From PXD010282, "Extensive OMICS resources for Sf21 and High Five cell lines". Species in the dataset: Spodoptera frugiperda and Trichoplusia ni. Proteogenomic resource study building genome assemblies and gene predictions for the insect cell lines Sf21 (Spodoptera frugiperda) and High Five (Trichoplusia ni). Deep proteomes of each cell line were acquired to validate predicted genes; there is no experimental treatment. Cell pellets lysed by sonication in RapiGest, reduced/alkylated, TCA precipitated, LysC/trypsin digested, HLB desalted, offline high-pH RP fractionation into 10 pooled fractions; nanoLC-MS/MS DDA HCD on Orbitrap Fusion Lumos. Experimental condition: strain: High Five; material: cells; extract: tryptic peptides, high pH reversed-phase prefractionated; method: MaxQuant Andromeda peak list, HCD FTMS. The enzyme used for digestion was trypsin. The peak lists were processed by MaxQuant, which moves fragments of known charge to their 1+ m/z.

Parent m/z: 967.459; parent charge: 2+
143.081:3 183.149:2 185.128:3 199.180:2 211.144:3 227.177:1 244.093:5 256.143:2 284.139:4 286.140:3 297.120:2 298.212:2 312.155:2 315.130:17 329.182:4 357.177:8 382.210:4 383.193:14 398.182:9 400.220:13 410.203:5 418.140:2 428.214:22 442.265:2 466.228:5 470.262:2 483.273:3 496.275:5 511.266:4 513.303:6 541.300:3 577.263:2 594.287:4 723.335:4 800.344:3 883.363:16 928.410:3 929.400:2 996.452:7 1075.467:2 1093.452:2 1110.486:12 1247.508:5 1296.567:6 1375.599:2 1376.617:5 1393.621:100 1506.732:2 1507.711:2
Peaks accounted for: 466.228 y4, 594.287 y5 +Q, 723.335 y6 +E, 883.363 y7 +C[+57.0215], 996.452 y8 +I, 1110.486 y9 +N, 1296.567 y10 +W, 1393.621 y11 +P, 143.081 b2 +AA, 315.130 b4 +GD, 428.214 b5 +L, 541.300 b6 +I, 577.263 y5-17, 1093.452 y9-17, 1375.599 y11-18, 297.120 b4-18, 410.203 b5-18, 400.220 a5, 513.303 a6, 183.149 internal-IP-28, 199.180 internal-LI-28, 211.144 internal-IP, 227.177 internal-LI, 244.093 internal-AGD, 256.143 internal-PW-28, 284.139 internal-PW, 286.140 internal-GDL, 357.177 internal-AGDL, 398.182 internal-PWN, 418.140 internal-C[+57.0215]EQ, 511.266 internal-IPWN, 800.344 internal-PWNIC[+57.0215]E
Peptide: AAGDLIPWNIC[+57.0215]EQFGDK
Conf.: secure
Modifications: carbamidomethylation on C11
Elemental formula: C86H128N22O27S
Share of listed intensity explained: 82%
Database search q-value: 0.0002
Observed mass: 1932.903 Da